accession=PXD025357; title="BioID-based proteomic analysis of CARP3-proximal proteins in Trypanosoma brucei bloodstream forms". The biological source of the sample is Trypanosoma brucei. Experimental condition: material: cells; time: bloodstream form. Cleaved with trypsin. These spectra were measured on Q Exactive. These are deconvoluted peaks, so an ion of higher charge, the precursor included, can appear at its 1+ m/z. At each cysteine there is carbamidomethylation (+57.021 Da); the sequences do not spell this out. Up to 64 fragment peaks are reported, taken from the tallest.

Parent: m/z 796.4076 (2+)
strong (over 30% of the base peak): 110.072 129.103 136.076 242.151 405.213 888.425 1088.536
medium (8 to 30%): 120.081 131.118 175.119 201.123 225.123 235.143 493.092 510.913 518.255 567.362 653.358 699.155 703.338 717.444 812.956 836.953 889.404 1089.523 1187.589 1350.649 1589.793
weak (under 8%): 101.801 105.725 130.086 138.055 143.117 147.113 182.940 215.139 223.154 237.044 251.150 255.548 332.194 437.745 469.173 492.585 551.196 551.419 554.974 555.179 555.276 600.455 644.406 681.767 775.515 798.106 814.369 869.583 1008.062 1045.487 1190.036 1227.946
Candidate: LQYVSLGQGQGENAK
Assignment confidence: firm, 99%
Mods: none
Molecular formula: C68H110N20O24
Share of listed intensity explained: 55%
Bond coverage: 8 of 14
Organism: Trypanosoma brucei
Residues the ladder does not order: L1-Q2, S5-L6, G7-Q8, G9-Q10, G11-E12, N13-A14
Interpreted peaks: 242.151 = b2, 888.425 = y9, 1088.536 = y11, 405.213 = b3, 136.076 = immonium Y, 129.103 = y1-H2O, 1350.649 = y13, 703.338 = y7, 1187.589 = y12, 201.123 = y2-NH3, 225.123 = b2-NH3, 518.255 = y5, 332.194 = y3, 814.369 = y8-NH3, 147.113 = y1, 130.086 = y1-NH3